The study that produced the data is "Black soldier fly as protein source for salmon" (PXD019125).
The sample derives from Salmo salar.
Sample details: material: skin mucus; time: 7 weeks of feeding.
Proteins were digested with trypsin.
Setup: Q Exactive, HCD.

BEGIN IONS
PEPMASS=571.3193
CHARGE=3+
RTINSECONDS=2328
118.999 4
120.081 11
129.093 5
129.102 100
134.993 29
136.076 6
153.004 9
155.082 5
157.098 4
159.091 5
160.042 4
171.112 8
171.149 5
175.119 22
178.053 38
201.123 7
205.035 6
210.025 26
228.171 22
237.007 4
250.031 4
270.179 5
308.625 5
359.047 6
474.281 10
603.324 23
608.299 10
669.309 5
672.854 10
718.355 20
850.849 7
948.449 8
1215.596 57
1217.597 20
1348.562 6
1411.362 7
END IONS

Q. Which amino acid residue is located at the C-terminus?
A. Arginine (R)

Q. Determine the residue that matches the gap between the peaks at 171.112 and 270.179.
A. Gap: 99.067 | Match: valine (V) | Residue mass: 99.068

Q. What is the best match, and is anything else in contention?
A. LGVVKPGLTEDELWR [0.99]

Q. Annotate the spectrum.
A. 159.091 W immonium; 171.112 b2; 175.119 y1; 270.179 b3; 474.281 y3; 603.324 y4; 608.299 y10²⁺; 718.355 y5; 948.449 y7; 1215.596 y10

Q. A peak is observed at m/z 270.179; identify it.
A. At m/z 270.179: b3, corresponding to the first 3 residues (LGV), charge 1+.

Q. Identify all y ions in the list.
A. y1, y3, y4, y5, y7 and y10.